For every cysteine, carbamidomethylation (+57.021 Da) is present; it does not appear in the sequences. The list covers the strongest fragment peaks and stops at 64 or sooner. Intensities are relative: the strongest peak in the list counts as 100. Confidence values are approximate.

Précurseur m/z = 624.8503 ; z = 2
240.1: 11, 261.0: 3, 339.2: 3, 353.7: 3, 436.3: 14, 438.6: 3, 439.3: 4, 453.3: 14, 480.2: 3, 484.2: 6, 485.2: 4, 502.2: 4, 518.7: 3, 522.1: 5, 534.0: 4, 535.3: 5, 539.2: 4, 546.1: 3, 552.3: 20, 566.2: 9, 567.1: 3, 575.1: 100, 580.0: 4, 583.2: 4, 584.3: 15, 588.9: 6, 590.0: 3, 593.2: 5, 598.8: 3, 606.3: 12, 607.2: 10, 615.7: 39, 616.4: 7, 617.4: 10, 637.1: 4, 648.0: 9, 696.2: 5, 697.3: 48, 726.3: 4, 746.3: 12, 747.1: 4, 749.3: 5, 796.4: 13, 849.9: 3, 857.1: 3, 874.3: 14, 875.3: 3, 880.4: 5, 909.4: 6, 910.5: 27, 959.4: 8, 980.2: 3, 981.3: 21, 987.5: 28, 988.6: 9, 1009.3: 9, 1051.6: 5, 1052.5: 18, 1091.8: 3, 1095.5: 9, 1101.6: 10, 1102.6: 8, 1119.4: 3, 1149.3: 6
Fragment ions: 584.3 -> y5, 697.3 -> y6, 796.4 -> y7, 910.5 -> y8, 1052.5 -> y10, 575.1 -> y11²⁺, 339.2 -> b4, 453.3 -> b5, 552.3 -> b6, 880.4 -> b9, 480.2 -> y4-NH3, 436.3 -> b5-NH3, 535.3 -> b6-NH3, 240.1 -> y2 or a3, 566.2 -> y5-H2O or y11-H2O²⁺, 615.7 -> prec-H2O²⁺
Candidate peptides: {"VPAANVLSQESK[Label:13C(6)]": "confident"}
Formula: C47[13C]6H91N15O19
Calculated mass: 1247.6817 Da
Precursor mass error: +3.5 ppm
Neutral mass: 1247.686 Da
Residues whose order the peaks leave open: S8-Q9, E10-K12

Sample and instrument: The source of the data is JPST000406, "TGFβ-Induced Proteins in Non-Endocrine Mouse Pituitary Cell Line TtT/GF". Source organism: Mus musculus. Sample details: strain: TtT/GF; material: cultured cells; silac mix: vehicle (light) and SB431542 TGFβ receptor I inhibitor (heavy); fraction: fraction 11. Enzymatic digestion was performed using trypsin. Acquisition instrument: LTQ Orbitrap. Fragment masses are of low resolution, good to about 0.5 m/z.